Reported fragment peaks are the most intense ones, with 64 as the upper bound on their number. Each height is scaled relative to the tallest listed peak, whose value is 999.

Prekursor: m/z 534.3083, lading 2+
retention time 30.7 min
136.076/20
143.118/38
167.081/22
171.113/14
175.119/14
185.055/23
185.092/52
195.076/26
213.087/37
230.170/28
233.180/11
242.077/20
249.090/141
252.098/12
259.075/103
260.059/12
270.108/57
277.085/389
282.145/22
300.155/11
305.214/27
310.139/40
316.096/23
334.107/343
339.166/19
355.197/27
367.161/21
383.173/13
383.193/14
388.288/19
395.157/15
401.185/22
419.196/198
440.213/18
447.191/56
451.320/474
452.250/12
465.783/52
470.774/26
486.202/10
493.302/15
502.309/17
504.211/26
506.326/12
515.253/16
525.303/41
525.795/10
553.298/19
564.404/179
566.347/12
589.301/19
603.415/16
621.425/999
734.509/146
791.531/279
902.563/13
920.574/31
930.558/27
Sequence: M[+15.9949]EGIGLK[+304.2071], 0.99
Theoretical neutral mass: 1066.6017 Da
Mass error: +0.3 ppm
Cleavages seen: 6 of 6
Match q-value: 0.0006
Protein match: PRA1 family protein 3 (Arl6ip5, Q8R5J9)
Taxon: Mus musculus
Ion assignments: 451.320 -> y1 +K[+304.2071] | 564.404 -> y2 +L | 621.425 -> y3 +G | 734.509 -> y4 +I | 791.531 -> y5 +G | 920.574 -> y6 +E | 277.085 -> b2 +M[+15.9949]E | 334.107 -> b3 +G | 447.191 -> b4 +I | 504.211 -> b5 +G | 603.415 -> y3-H2O | 902.563 -> y6-H2O | 213.087 -> b2-CH4SO | 259.075 -> b2-H2O | 270.108 -> b3-CH4SO | 316.096 -> b3-H2O | 383.193 -> b4-CH4SO | 440.213 -> b5-CH4SO | 486.202 -> b5-H2O | 553.298 -> b6-CH4SO | 249.090 -> a2 | 419.196 -> a4 | 502.309 -> precursor-CH4SO^2 | 525.303 -> precursor-H2O^2 | 525.795 -> precursor-NH3^2 | 143.118 -> internal GI-CO | 171.113 -> internal GI | 282.145 -> internal EGI-H2O | 300.155 -> internal EGI | 305.214 -> intact tag

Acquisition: The sample comes from Mus musculus. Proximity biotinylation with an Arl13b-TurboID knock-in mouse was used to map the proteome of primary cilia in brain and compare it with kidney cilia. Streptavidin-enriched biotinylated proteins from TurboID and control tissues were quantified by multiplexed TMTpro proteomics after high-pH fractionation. Sample conditions: extract: streptavidin-enriched biotinylated proteins; fraction: fraction 3. The protease here was trypsin. The peptide ions were fragmented by HCD.